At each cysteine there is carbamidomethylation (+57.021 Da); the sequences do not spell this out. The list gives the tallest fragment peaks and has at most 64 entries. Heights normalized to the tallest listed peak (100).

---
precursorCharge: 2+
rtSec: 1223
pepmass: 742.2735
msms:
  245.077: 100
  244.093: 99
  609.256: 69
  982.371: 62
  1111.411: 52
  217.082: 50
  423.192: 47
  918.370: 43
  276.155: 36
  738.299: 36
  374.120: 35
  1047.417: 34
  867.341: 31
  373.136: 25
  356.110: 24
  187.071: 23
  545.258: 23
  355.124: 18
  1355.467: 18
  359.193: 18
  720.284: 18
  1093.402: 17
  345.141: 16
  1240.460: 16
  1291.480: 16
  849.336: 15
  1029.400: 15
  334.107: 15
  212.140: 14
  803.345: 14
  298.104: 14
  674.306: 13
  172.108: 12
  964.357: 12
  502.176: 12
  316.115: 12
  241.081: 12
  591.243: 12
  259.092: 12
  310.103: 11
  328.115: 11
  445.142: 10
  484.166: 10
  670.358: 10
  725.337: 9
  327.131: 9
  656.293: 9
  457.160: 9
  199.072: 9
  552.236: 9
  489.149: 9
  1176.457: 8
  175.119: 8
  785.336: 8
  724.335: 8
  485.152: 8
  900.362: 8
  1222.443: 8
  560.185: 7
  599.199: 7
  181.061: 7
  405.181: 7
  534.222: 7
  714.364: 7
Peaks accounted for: 276.155 (y2 +KE) | 423.192 (y3 +M[Oxidation]) | 552.236 (y4 +E) | 609.256 (y5 +G) | 738.299 (y6 +E) | 867.341 (y7 +E) | 982.371 (y8 +D) | 1111.411 (y9 +E) | 1240.460 (y10 +E) | 244.093 (b3 +GAD) | 373.136 (b4 +E) | 502.176 (b5 +E) | 359.193 (y3-CH4SO) | 405.181 (y3-H2O) | 534.222 (y4-H2O) | 545.258 (y5-CH4SO) | 591.243 (y5-H2O) | 720.284 (y6-H2O) | 803.345 (y7-CH4SO) | 849.336 (y7-H2O) | 918.370 (y8-CH4SO) | 964.357 (y8-H2O) | 1047.417 (y9-CH4SO) | 1093.402 (y9-H2O) | 1176.457 (y10-CH4SO) | 1222.443 (y10-H2O) | 1291.480 (y11-CH4SO) | 355.124 (b4-H2O) | 484.166 (b5-H2O) | 599.199 (b6-H2O) | 345.141 (a4) | 187.071 (int. AD) | 217.082 (int. DE-CO) | 241.081 (int. EE-H2O) | 245.077 (int. DE) | 259.092 (int. EE) | 298.104 (int. ADE-H2O) | 316.115 (int. ADE) | 334.107 (int. GEM[Oxidation]) | 356.110 (int. DEE-H2O) | 374.120 (int. DEE) | 489.149 (int. DEED)
Best candidate: GADEEDEEGEM[Oxidation]KE (prob. 99%)
Formula: C56H86N14O31S
Precursor error: +1.4 ppm
Share of listed intensity explained: 83%
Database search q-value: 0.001
Protein: Sm protein F (100101178, Q1HPQ7)
Order not fixed by the main ion series: G1-D3, K12-E13

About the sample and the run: This sample is of Bombyx mori origin. Sample conditions: material: whole animal; time: pupa, day 3 post-pupation; stage: pupa. The peptides result from digestion with trypsin. Fragmentation: HCD; instrument: Orbitrap Exploris 480.